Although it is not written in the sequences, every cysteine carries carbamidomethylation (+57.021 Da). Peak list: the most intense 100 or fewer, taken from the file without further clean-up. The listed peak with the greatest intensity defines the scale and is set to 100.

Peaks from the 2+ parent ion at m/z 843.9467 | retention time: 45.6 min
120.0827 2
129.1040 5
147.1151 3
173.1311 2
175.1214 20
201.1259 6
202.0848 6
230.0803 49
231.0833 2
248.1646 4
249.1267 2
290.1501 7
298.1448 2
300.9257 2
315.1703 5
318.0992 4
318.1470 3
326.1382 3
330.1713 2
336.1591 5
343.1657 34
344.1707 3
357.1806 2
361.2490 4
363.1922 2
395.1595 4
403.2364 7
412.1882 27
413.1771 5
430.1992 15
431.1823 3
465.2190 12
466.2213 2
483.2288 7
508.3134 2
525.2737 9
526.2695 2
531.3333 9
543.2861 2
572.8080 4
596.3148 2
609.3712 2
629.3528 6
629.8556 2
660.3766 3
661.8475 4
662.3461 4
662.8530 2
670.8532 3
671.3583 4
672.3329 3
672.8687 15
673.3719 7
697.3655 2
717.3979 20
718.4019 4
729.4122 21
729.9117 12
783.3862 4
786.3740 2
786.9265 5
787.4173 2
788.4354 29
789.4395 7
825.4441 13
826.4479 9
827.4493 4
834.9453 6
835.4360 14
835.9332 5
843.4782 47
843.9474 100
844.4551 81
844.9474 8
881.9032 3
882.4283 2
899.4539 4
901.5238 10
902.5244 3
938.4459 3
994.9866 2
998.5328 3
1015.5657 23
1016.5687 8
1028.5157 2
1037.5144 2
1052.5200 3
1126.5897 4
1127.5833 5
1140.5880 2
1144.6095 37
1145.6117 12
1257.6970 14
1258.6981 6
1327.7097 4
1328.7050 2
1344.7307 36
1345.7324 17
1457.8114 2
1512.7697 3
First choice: NDISIENLAGEKIDR
Confidence in the match: 99%
Elemental formula: C70H119N21O27
Monoisotopic mass: 1685.8584 Da
Precursor mass error: +12.1 ppm
Bonds covered: 14 of 14
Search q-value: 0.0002
Organism: Carnobacterium maltaromaticum
Neutral mass: 1685.879 Da
Order not shown by the fragments: none
Peak labels:
173.13,int IS-CO
175.12,y1
201.13,int IS
202.08,a2
230.08,b2
231.08,b2 M+1
290.15,y2
315.17,a3
326.14,b3-NH3
330.17,int SIE
343.17,b3
344.17,b3 M+1
357.18,int IEN
403.24,y3
412.19,b4-H2O
413.18,b4-NH3
430.20,b4
525.27,b5-H2O
531.33,y4
543.29,b5
572.81,y10++
629.35,y11++
629.86,y11++ M+1
660.38,y5
672.33,b6
672.87,y12++
673.37,y12++ M+1
717.40,y6
718.40,y6 M+1
729.41,y13++
729.91,y13++ M+1
786.37,b7
786.93,y14++
788.44,y7
789.44,y7 M+1
834.95,precursor-H2O++
835.44,precursor-NH3++
835.93,precursor-NH3++ M+1
843.95,precursor++
844.46,precursor++ M+1
882.43,b8-NH3
899.45,b8
901.52,y8
902.52,y8 M+1
998.53,y9-NH3
1015.57,y9
1016.57,y9 M+1
1127.58,y10-NH3
1144.61,y10
1145.61,y10 M+1
1257.70,y11
1258.70,y11 M+1
1327.71,y12-NH3
1328.71,y12-NH3 M+1
1344.73,y12
1345.73,y12 M+1
1457.81,y13
1512.77,b14

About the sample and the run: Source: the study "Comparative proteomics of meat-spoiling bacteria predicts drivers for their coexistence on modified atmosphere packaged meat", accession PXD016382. Conditions of this sample: material: bacterial cells; medium: meat simulation medium; time: exponential growth phase. Protease: trypsin. Recorded with HCD fragmentation (instrument: Q Exactive HF-X).